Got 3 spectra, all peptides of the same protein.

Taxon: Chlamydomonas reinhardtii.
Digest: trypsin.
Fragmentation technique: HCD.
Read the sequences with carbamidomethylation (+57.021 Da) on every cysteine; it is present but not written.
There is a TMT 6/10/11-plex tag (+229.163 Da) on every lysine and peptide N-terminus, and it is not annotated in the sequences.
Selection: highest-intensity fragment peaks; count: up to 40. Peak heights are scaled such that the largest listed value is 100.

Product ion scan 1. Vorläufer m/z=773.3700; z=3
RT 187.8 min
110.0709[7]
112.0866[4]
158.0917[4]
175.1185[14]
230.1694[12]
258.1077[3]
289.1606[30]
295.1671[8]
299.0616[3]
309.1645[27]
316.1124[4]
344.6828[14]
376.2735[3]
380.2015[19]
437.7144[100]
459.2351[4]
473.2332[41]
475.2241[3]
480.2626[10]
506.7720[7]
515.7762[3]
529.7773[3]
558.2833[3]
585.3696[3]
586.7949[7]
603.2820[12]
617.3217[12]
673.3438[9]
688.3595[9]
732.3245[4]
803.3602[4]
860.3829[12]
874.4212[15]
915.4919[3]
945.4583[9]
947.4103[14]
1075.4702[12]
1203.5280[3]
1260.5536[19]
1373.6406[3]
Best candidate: SYHAADAIGGAGASGAEGAADGGR, 0.99
Marked peaks: 175.1185: y1; 289.1606: y3; 475.2241: y5; 603.2820: y7; 732.3245: y8; 803.3602: y9; 860.3829: y10; 947.4103: y11; 1075.4702: y13; 1203.5280: y15; 1260.5536: y16; 1373.6406: y17; 480.2626: b2; 617.3217: b3; 309.1645: b3^2; 688.3595: b4; 344.6828: b4^2; 380.2015: b5^2; 874.4212: b6; 437.7144: b6^2; 945.4583: b7; 473.2332: b7^2; 529.7773: b8^2; 558.2833: b9^2; 586.7949: b10^2; 158.0917: y1-NH3; 258.1077: int(AAD); 110.0709: immonium H; 112.0866: immonium R-NH3; 230.1694: cleaved tag

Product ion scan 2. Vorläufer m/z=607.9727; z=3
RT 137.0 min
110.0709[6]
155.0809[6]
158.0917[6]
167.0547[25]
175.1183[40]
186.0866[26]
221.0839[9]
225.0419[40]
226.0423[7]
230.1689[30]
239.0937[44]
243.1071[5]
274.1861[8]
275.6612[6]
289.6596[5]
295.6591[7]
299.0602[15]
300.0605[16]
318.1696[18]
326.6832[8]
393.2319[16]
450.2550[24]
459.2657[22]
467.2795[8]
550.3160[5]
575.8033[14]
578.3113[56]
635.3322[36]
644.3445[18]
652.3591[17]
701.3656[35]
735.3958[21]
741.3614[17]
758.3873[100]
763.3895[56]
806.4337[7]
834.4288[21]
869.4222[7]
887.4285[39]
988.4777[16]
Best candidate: YGQGQATEGGGQGQVR, 0.99
Marked peaks: 175.1183: y1; 274.1861: y2; 459.2657: y4; 644.3445: y6; 701.3656: y7; 758.3873: y8; 887.4285: y9; 988.4777: y10; 393.2319: b1; 450.2550: b2; 578.3113: b3; 635.3322: b4; 763.3895: b5; 834.4288: b6; 158.0917: y1-NH3; 741.3614: y8-NH3; 869.4222: y9-H2O; 550.3160: a3; 735.3958: a5; 806.4337: a6; 186.0866: int(GQ); 243.1071: int(GQG); 230.1689: cleaved tag

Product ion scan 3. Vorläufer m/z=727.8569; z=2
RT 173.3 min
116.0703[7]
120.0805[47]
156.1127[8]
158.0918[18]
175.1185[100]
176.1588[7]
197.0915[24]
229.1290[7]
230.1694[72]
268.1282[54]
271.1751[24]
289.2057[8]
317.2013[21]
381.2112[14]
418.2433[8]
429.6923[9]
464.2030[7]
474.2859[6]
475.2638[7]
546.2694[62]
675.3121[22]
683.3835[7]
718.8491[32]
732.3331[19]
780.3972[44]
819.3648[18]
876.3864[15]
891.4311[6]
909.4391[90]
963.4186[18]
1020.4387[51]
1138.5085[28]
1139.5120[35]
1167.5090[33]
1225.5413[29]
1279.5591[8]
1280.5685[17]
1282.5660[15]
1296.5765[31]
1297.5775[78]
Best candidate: SGGDEGSGSGFIR, 0.99
Marked peaks: 175.1185: y1; 780.3972: y8; 909.4391: y9; 1138.5085: y12; 317.2013: b1; 546.2694: b4; 675.3121: b5; 732.3331: b6; 819.3648: b7; 876.3864: b8; 963.4186: b9; 1020.4387: b10; 1167.5090: b11; 158.0918: y1-NH3; 271.1751: y2-NH3; 418.2433: y3-NH3; 475.2638: y4-NH3; 891.4311: y9-H2O; 289.2057: a1; 1139.5120: a11; 718.8491: precursor-H2O^2; 120.0805: immonium F; 230.1694: cleaved tag

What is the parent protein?
Uncharacterized protein (CHLRE_06g289600v5, A0A2K3DQB5).